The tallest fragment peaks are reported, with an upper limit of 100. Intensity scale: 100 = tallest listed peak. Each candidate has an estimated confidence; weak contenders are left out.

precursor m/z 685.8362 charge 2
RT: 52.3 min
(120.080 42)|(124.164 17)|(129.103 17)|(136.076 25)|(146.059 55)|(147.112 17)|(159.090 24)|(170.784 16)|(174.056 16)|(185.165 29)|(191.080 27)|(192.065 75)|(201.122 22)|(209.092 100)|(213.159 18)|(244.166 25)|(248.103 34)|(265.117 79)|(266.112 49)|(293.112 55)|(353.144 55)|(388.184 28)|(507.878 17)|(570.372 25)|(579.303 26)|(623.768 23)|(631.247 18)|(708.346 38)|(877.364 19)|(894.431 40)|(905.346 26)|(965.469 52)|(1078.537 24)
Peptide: EYLAWEFADVK (firm)
Molecular formula: C66H91N13O19; Theoretical neutral mass: 1369.6554 Da; Error: +1.8 ppm; Intensity explained: 41%; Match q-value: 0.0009; Protein: 5'-3' exoribonuclease 1 (xrn-1, Q9BHK7); Taxon: Caenorhabditis elegans
Peak labels:
120.080,F immonium
129.103,y1-H2O
136.076,Y immonium
147.112,y1
159.090,W immonium
265.117,a2
293.112,b2
388.184,b3-H2O
579.303,y5
708.346,y6
894.431,y7
965.469,y8
1078.537,y9

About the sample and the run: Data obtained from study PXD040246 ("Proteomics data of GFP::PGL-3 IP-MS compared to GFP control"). Sample organism: Caenorhabditis elegans. Conditions of this sample: material: embryos; treatment: heat stress (26 °C); extract: GFP-Trap immunoprecipitation. Peptides were generated by digestion with trypsin. For these measurements the instrument was Orbitrap Exploris 480 and fragmentation was done by HCD.